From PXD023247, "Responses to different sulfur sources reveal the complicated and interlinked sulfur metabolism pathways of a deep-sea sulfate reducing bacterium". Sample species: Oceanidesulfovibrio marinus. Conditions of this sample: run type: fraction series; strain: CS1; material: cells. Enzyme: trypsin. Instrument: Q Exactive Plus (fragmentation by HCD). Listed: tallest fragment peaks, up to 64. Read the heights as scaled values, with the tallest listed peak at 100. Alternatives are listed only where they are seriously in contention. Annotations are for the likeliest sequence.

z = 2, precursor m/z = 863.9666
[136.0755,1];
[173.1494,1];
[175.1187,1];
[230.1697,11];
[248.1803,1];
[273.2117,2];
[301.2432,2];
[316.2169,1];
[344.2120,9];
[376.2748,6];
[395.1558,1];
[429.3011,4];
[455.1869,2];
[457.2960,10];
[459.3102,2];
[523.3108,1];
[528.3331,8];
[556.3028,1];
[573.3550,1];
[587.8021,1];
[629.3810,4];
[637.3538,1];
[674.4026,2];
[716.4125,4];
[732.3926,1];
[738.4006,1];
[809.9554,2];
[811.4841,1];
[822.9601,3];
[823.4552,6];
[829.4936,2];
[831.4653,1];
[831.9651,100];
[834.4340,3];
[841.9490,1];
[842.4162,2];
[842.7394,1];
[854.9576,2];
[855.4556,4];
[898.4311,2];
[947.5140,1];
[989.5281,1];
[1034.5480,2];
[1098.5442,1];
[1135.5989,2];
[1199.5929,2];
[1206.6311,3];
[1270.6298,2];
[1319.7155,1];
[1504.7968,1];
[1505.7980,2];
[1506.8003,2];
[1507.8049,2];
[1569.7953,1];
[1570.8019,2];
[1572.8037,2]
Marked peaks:
376.2748 y1 +K[+229.1629]
523.3108 y2 +M[+15.9949]
637.3538 y3 +N
738.4006 y4 +T
898.4311 y5 +C[+57.0215]
1098.5442 y7 +SI
1199.5929 y8 +T
1270.6298 y9 +A
344.2120 b1 +[+229.1629]-N
457.2960 b2 +I
528.3331 b3 +A
629.3810 b4 +T
716.4125 b5 +S
829.4936 b6 +I
989.5281 b7 +C[+57.0215]
459.3102 y2-CH4SO
573.3550 y3-CH4SO
674.4026 y4-CH4SO
834.4340 y5-CH4SO
947.5140 y6-CH4SO
1034.5480 y7-CH4SO
1135.5989 y8-CH4SO
1206.6311 y9-CH4SO
1319.7155 y10-CH4SO
811.4841 b6-H2O
316.2169 a1
429.3011 a2
831.9651 prec-CH4SO²⁺
854.9576 prec-H2O²⁺
855.4556 prec-NH3²⁺
230.1697 tag ion
Leading candidate: [+229.1629]-NIATSIC[+57.0215]TNM[+15.9949]K[+229.1629] - 99%
Chemical formula: C66[13C]8H129N17[15N]2O23S2
Theoretical neutral mass: 1725.9159 Da
Bonds covered: 10 of 10
Protein match: ParB/Sulfiredoxin domain-containing protein (E8L03_15305, A0ABX6NI30)
Residues: 355-365
Neutral mass: 1725.919 Da
Stretches of unproven order: none